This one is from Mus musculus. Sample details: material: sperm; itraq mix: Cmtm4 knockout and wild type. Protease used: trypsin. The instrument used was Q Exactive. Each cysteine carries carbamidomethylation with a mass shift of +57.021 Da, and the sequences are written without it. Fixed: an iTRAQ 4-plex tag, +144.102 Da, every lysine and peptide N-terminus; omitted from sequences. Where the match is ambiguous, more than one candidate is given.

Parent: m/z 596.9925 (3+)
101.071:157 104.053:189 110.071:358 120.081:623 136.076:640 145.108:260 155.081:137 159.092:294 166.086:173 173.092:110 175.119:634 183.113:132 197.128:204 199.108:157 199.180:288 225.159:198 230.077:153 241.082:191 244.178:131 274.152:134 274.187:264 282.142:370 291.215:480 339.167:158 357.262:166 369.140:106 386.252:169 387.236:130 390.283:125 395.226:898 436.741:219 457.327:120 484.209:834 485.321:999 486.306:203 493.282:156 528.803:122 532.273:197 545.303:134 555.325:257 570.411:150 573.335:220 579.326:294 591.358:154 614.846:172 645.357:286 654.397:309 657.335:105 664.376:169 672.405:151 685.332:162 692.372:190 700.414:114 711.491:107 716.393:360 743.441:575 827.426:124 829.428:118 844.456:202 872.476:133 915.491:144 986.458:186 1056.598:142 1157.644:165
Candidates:
- EIVSVAMAQALEEVR (0.99)
Modifications: only the fixed ones
Intensity explained: 30%
Cleavages seen: 13 of 14
Species: Mus musculus
Observed mass: 1787.956 Da
Peak labels:
175.119 → y1
274.187 → y2
532.273 → y4
645.357 → y5
716.393 → y6
844.456 → y7
915.491 → y8
274.152 → b1
387.236 → b2
486.306 → b3
573.335 → b4
672.405 → b5
743.441 → b6
827.426 → y7-NH3
555.325 → b4-H2O
654.397 → b5-H2O
101.071 → imm Q
104.053 → imm M
145.108 → cleaved tag